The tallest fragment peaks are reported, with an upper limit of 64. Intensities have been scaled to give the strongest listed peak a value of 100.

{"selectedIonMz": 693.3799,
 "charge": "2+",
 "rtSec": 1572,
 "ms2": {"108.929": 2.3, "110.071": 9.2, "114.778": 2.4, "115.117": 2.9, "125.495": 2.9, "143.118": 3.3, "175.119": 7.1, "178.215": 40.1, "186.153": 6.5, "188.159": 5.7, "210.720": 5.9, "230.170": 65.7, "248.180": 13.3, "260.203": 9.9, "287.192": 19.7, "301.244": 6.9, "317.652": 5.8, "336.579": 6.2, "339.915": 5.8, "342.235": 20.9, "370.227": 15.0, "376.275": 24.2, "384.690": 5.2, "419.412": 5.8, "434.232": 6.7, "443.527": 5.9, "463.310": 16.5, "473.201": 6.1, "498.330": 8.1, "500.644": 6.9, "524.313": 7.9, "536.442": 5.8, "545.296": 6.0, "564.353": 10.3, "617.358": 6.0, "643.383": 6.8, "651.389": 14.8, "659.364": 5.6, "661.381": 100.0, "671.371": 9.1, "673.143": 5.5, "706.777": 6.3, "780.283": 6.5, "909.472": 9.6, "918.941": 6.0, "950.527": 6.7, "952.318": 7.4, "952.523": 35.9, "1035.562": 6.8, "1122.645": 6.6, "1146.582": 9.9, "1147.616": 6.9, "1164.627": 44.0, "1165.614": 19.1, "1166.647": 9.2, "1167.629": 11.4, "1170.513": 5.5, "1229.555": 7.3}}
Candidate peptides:
1. (+229.16)-GM(+15.99)PGFSTSK(+229.16), 99%
Mods: a TMT 6/10/11-plex tag on the N-terminus, oxidation on M2 and a TMT 6/10/11-plex tag on K9 | Molecular formula: C55[13C]8H102N12[15N]2O18S | Calculated monoisotopic mass: 1384.7426 Da | Precursor error: +1.9 ppm | Explained intensity: 45% | From protein: Isovaleryl-CoA dehydrogenase, mitochondrial (Ivd, Q9JHI5) | Measured neutral mass: 1384.745 Da | Order not fixed by the main ion series: P3-F5
Ion assignments: 661.381 = p-CH4SO++ | 230.170 = intact tag | 952.523 = y7 | 376.275 = y1 | 287.192 = b1 | 463.310 = y2 | 370.227 = b2-CH4SO | 651.389 = y4 | 564.353 = y3 | 671.371 = b5-CH4SO | 1035.562 = y8-CH4SO | 434.232 = b2

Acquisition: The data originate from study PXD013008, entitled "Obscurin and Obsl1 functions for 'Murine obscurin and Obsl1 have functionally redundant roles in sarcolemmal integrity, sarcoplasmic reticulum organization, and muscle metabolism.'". This one is from Mus musculus. Sample details: run type: fraction series; material: soleus muscle. The digest was prepared with trypsin. Acquisition details: instrument LTQ Orbitrap Elite, fragmentation HCD.